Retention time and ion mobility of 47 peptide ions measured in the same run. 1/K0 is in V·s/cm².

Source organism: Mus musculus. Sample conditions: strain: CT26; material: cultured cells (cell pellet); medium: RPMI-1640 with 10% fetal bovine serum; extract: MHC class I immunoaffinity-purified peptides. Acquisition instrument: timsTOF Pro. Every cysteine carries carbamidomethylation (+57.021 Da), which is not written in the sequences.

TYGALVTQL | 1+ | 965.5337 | 23.9 min | 1.224
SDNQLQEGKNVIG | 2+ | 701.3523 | 14.1 min | 0.993
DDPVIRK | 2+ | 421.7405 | 8.7 min | 0.782
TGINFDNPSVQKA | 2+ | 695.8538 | 16.6 min | 1.006
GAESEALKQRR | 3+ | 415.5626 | 0.3 min | 0.746
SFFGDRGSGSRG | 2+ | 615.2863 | 10.2 min | 0.949
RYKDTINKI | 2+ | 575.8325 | 9.3 min | 0.928
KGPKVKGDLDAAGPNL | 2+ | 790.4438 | 12.6 min | 1.074
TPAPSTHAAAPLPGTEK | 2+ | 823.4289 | 12.2 min | 1.117
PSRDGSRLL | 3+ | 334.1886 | 10.3 min | 0.725
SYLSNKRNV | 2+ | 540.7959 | 8.7 min | 0.904
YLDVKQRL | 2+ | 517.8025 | 15.1 min | 0.909
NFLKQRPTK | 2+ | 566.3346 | 11.2 min | 0.927
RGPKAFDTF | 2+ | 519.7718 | 13.2 min | 0.875
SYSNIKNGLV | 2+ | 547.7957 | 15.2 min | 0.891
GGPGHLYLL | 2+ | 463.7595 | 21.3 min | 0.840
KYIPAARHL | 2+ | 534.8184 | 9.6 min | 0.908
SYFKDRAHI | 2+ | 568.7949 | 10.2 min | 0.929
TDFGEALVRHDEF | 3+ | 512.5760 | 20.5 min | 0.835
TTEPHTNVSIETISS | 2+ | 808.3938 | 17.0 min | 1.082
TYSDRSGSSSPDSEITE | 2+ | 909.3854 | 12.8 min | 1.109
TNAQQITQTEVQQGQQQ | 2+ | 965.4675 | 14.4 min | 1.154
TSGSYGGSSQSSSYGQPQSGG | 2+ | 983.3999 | 11.7 min | 1.162
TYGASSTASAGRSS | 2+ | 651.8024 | 8.5 min | 0.944
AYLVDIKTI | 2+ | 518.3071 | 22.8 min | 0.878
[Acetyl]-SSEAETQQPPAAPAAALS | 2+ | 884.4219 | 22.5 min | 1.155
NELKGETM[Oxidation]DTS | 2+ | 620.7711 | 8.8 min | 0.927
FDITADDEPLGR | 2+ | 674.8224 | 20.4 min | 0.992
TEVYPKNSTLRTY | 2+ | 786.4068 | 13.3 min | 1.088
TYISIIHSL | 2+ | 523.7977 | 23.6 min | 0.890
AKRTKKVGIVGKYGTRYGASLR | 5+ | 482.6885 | 9.6 min | 0.899
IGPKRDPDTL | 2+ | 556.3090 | 10.6 min | 0.899
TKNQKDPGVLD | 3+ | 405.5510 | 7.7 min | 0.728
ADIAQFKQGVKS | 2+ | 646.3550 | 13.1 min | 0.999
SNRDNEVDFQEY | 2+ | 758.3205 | 17.1 min | 1.018
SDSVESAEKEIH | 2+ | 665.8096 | 11.6 min | 0.998
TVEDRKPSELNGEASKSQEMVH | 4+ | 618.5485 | 11.2 min | 0.940
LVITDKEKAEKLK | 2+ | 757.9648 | 10.4 min | 1.104
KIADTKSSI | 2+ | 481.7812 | 5.9 min | 0.826
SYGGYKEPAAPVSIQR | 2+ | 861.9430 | 14.9 min | 1.132
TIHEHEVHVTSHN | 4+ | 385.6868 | 2.3 min | 0.758
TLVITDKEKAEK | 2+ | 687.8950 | 9.7 min | 1.037
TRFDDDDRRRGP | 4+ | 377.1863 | 3.4 min | 0.711
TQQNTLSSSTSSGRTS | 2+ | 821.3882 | 9.3 min | 1.082
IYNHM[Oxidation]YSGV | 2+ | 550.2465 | 11.8 min | 0.911
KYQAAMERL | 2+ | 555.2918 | 11.4 min | 0.917
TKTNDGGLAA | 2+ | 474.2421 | 2.3 min | 0.810